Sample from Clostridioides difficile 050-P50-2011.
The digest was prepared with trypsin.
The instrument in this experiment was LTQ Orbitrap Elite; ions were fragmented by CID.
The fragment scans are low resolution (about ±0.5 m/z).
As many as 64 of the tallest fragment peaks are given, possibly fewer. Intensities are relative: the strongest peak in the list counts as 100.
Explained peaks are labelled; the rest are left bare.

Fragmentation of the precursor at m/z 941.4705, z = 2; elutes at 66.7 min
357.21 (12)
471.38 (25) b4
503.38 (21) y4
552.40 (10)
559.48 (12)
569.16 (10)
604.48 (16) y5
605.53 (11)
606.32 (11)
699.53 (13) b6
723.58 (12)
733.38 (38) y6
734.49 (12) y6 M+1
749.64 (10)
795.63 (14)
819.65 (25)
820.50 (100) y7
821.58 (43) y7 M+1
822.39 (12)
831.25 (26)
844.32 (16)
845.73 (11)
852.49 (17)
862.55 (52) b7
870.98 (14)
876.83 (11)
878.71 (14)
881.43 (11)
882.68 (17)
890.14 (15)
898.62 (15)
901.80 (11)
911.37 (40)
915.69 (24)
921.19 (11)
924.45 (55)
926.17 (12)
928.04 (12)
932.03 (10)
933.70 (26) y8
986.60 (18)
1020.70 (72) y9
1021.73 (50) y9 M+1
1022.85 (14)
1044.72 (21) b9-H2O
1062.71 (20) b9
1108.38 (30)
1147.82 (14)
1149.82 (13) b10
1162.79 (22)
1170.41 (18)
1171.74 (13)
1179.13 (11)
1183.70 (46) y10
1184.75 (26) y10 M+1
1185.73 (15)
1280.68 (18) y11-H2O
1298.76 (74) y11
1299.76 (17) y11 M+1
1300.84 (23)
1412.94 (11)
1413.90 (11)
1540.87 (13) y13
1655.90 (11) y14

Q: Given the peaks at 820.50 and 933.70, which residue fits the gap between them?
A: For a gap of 113.20, the match is leucine or isoleucine (L/I), with residue mass 113.08.

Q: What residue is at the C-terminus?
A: Lysine, written K.

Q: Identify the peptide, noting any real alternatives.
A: LIDELDYSLSETNIEK - confident

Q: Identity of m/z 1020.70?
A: m/z 1020.70: y9, the last 9 residues (SLSETNIEK), charge 1+.